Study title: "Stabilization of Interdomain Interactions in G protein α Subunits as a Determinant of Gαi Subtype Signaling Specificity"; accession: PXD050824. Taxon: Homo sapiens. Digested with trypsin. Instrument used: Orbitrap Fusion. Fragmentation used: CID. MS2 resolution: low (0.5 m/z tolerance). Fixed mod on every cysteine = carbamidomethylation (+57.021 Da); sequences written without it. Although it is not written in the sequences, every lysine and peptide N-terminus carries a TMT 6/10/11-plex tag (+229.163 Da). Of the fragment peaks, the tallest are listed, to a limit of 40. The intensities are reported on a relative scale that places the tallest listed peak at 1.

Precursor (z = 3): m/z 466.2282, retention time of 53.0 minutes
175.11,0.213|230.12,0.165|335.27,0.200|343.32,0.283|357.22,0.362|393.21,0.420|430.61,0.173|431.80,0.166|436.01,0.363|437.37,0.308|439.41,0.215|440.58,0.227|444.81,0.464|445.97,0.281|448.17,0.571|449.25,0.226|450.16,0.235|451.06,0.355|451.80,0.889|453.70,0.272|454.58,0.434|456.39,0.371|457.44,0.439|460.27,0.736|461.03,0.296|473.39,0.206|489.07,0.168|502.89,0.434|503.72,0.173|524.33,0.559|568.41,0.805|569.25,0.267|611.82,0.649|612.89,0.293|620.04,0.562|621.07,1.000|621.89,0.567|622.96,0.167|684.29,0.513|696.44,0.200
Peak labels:
y1+	175.11
y3+	393.21
y4+	524.33
y5+	684.29
b4++	357.22
b5++	437.37
b6++	502.89
b7++	568.41
b8++	611.82
prec-H2O+++	460.27
Match: RPTECMMSR
Assignment confidence: 0.99
PTMs: only the fixed ones
Chemical formula: C52[13C]4H98N17[15N]O17S3
Calculated mass: 1395.6624 Da
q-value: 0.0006
Protein match: Protein FAM171A1 (FAM171A1, Q5VUB5)
Organism: Homo sapiens
Order not shown by the fragments: R1-E4